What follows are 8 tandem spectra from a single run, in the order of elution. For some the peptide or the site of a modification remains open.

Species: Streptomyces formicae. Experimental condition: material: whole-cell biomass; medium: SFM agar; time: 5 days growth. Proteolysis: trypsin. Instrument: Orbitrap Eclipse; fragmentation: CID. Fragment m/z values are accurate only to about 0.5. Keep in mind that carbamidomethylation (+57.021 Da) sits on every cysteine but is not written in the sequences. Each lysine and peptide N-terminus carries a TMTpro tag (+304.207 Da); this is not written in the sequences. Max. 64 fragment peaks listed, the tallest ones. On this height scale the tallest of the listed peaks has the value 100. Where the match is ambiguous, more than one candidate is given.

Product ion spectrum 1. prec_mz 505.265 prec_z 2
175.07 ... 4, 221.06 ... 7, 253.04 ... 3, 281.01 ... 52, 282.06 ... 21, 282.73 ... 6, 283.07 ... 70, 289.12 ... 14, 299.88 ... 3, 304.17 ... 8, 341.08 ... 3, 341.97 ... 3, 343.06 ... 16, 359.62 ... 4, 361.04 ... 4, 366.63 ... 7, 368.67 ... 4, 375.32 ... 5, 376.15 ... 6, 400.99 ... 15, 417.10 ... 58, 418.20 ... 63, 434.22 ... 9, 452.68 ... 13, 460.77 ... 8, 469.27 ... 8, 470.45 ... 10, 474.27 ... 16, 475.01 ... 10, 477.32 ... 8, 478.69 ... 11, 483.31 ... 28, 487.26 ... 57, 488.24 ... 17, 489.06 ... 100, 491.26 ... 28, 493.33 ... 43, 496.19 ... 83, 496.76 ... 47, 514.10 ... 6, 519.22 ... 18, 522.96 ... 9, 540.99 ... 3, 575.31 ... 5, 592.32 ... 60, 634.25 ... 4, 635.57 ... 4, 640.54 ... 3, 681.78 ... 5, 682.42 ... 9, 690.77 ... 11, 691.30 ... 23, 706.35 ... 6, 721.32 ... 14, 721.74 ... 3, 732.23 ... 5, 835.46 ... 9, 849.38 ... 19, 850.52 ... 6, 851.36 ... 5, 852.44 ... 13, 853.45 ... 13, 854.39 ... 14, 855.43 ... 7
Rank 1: ATDEGGR
P(correct): 0.35
Neutral mass: 1008.515 Da
Explained peaks: 175.07 (y1), 289.12 (y3), 418.20 (y4), 634.25 (y6), 376.15 (b1), 477.32 (b2), 592.32 (b3), 721.32 (b4), 835.46 (b6), 496.19 (parent-H2O++)

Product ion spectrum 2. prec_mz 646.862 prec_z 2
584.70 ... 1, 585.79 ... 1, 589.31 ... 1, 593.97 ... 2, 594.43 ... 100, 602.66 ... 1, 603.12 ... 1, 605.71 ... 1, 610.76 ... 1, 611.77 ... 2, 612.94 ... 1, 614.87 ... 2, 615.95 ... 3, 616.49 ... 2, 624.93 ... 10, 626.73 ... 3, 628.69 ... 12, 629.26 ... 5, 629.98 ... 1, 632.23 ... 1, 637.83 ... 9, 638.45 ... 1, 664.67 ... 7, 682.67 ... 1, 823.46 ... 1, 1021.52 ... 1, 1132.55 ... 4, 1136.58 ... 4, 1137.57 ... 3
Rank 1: TQSTTPTPR
P(correct): 0.30
Neutral mass: 1291.709 Da
Explained peaks: 637.83 (parent-H2O++)

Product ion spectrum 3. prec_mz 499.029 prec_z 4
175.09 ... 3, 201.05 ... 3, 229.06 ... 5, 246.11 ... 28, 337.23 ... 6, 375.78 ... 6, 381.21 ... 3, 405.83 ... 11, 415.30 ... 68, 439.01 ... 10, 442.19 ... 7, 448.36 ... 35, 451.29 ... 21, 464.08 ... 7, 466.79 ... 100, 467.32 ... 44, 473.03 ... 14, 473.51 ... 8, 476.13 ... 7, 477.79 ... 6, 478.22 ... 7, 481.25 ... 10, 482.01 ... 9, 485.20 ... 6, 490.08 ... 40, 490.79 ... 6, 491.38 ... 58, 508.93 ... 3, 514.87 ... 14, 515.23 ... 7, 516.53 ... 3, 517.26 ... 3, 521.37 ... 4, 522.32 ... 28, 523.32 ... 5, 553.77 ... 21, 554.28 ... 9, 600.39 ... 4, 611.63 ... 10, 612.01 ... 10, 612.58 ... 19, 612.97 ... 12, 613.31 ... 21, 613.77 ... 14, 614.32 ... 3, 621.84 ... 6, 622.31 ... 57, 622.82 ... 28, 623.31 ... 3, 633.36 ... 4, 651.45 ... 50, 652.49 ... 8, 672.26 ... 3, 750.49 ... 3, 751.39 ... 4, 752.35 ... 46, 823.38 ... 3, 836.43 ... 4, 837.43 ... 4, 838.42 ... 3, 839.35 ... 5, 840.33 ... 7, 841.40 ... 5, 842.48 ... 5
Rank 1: IRGESSGDHVEAK
P(correct): 0.90
Bonds covered: 5 of 12; Taxon: Streptomyces formicae; Neutral mass: 1992.087 Da
Explained peaks: 451.29 (y1), 522.32 (y2), 651.45 (y3), 750.49 (y4), 553.77 (b8++), 622.31 (b9++), 415.30 (b9+++), 448.36 (b10+++), 491.38 (b11+++), 633.36 (y3-H2O), 613.31 (b3-H2O or b9-H2O++), 523.32 (y2 isotope), 652.49 (y3 isotope)

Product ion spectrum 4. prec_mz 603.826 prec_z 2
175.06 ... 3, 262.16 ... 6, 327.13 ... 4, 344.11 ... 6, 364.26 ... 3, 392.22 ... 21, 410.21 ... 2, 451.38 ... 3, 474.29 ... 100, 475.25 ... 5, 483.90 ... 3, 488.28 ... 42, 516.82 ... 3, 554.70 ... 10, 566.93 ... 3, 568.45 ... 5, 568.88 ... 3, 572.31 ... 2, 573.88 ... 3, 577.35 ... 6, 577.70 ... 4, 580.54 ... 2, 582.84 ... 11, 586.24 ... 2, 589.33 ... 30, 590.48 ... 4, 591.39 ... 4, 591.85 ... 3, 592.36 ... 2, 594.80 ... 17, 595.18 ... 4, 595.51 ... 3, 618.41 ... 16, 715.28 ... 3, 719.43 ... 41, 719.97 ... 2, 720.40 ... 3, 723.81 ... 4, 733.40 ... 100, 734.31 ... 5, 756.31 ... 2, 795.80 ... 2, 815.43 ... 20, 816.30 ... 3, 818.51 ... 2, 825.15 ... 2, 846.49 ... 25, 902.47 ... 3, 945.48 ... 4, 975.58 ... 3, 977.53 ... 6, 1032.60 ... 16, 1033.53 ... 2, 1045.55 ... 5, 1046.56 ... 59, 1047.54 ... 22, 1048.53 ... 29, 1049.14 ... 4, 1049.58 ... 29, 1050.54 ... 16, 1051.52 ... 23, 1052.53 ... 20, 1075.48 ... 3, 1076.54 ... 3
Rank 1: SPEDLWR
P(correct): 0.75
Neutral mass: 1205.637 Da
Explained peaks: 175.06 (y1), 474.29 (y3), 589.33 (y4), 815.43 (y6), 392.22 (b1), 618.41 (b3), 733.40 (b4), 846.49 (b5), 1032.60 (b6), 344.11 (y2-NH3), 572.31 (y4-NH3), 715.28 (b4-H2O), 364.26 (a1), 818.51 (a5), 594.80 (parent-H2O++), 475.25 (y3 isotope), 734.31 (b4 isotope), 816.30 (y6 isotope), 1033.53 (b6 isotope)

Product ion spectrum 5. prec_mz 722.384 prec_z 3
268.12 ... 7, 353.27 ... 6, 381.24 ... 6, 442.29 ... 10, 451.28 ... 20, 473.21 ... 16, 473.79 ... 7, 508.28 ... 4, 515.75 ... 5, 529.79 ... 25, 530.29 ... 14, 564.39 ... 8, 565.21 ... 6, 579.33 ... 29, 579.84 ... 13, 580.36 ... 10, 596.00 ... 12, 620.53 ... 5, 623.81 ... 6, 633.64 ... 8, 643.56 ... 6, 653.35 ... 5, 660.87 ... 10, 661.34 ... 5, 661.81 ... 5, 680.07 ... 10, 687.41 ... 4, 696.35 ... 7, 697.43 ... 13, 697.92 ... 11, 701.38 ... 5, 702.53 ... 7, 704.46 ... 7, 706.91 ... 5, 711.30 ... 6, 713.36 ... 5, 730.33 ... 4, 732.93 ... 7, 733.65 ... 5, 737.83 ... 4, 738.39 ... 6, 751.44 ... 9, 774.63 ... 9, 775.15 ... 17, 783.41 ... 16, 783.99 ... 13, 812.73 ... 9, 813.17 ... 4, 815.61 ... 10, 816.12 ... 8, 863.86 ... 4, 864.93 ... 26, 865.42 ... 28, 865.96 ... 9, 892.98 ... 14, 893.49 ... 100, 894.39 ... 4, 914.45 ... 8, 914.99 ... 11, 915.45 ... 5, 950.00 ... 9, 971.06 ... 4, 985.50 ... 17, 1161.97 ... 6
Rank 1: no peptide assigned
Neutral mass: 2164.130 Da

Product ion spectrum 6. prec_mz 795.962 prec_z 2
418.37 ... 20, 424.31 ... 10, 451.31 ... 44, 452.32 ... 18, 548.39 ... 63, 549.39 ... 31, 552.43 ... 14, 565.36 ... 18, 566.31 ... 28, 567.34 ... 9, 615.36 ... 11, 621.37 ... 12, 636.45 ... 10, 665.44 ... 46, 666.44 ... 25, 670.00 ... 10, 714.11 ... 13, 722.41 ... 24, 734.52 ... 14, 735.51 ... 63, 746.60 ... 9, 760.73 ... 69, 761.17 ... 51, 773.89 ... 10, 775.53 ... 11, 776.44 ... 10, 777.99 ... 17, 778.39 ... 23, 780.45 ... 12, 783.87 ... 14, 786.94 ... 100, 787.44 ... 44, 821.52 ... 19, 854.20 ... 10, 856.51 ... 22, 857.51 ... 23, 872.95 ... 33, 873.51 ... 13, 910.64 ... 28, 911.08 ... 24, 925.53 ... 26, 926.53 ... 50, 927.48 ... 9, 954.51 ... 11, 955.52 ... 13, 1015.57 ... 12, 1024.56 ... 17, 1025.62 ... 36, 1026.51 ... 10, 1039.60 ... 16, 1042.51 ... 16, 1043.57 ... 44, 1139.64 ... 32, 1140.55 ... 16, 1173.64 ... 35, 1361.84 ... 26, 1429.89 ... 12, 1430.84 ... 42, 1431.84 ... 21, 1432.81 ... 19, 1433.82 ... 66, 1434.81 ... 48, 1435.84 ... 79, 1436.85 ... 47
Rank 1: unknown
Neutral mass: 1589.909 Da

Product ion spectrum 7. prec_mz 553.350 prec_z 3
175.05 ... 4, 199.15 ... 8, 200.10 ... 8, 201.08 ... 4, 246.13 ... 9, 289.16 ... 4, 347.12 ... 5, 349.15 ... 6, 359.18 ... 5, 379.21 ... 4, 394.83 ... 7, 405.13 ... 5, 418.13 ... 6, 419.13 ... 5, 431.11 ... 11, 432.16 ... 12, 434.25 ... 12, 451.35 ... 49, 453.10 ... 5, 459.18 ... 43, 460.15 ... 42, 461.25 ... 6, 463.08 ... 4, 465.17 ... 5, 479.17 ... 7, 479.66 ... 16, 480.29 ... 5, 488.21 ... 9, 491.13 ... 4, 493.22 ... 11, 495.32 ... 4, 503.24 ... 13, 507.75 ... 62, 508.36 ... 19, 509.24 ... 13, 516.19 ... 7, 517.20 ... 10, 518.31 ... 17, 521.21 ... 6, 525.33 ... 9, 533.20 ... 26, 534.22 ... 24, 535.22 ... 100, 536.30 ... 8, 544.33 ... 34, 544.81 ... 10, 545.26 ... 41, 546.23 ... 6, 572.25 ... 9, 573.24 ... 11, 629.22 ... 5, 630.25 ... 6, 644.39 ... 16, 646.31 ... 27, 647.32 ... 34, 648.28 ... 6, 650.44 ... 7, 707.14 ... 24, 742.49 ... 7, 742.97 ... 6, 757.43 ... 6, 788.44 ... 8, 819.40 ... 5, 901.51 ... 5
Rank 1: unidentified
Neutral mass: 1657.028 Da

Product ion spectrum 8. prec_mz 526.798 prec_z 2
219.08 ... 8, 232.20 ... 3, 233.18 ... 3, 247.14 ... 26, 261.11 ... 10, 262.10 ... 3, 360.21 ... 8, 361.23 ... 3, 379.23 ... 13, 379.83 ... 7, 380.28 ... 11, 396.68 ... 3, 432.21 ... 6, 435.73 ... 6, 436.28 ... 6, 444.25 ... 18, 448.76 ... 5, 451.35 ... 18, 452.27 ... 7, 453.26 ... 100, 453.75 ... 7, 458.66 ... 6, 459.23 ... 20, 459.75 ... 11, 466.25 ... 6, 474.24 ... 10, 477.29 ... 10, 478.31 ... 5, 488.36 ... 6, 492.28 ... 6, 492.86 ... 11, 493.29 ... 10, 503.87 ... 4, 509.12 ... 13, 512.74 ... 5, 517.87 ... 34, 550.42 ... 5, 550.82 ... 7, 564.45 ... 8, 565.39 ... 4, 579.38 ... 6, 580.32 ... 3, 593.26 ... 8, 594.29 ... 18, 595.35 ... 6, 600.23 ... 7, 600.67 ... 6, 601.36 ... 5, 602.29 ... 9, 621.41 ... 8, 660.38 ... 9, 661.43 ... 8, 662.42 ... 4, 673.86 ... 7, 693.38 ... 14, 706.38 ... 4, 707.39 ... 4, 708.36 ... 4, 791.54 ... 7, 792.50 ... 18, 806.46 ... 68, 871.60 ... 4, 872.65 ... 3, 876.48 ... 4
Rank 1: no confident match
Neutral mass: 1051.581 Da